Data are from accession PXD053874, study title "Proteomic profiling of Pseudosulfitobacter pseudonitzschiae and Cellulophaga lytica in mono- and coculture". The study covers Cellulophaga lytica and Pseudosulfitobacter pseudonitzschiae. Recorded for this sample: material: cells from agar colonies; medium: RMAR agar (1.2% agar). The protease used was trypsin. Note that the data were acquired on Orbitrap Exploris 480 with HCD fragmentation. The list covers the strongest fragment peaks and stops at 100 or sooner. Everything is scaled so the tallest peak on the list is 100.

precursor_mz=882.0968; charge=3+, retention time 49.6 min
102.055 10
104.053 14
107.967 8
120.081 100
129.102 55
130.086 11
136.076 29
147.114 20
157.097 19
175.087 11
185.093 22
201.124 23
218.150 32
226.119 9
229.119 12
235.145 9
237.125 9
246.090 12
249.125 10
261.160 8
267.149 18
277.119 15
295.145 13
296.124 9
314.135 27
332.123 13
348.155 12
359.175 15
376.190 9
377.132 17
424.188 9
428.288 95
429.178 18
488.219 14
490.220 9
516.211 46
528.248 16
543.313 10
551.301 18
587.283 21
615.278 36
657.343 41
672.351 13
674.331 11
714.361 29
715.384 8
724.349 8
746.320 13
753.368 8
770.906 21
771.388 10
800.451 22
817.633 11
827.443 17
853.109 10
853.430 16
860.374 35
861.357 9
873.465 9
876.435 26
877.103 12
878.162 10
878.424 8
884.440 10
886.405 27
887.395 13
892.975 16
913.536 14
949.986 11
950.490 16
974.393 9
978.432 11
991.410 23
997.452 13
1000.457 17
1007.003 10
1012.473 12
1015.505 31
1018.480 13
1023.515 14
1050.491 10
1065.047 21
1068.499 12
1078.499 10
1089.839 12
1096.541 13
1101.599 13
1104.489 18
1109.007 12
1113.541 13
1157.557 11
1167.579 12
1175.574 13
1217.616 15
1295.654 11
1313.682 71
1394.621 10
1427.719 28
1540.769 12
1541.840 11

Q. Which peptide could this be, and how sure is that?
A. SPEW[Oxidation]VMNMILNPDGMLKEDPIAK (fairly confident)

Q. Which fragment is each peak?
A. 102.055 = immonium E; 104.053 = immonium M; 129.102 = y1-H2O; 130.086 = y1-NH3; 147.114 = y1; 157.097 = a2; 185.093 = b2; 201.124 = y2-NH3; 218.150 = y2; 246.090 = internal MN; 296.124 = b3-H2O; 314.135 = b3; 332.123 = internal EW[Oxidation]; 359.175 = internal NMI; 377.132 = internal MNM; 428.288 = y4; 429.178 = internal PEW[Oxidation]; 516.211 = b4; 528.248 = internal PEW[Oxidation]V; 543.313 = y5; 551.301 = y10++; 587.283 = a5; 615.278 = b5; 657.343 = y12++; 672.351 = y6; 714.361 = y13++; 746.320 = b6; 770.906 = y14++; 800.451 = y7; 827.443 = y15++; 860.374 = b7; 876.435 = p-NH3+++; 892.975 = y16++; 913.536 = y8; 949.986 = y17++; 950.490 = y17++ 13C; 991.410 = b8; 1007.003 = y18-NH3++; 1015.505 = y18++; 1065.047 = y19++; 1101.599 = y10; 1104.489 = b9; 1109.007 = b19++; 1157.557 = y20-NH3++; 1295.654 = y12-H2O; 1313.682 = y12; 1427.719 = y13

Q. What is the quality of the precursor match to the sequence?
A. Theoretical m/z = 882.0988, thus error = -2.3 ppm.

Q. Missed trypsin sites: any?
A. After K17; 1 in total.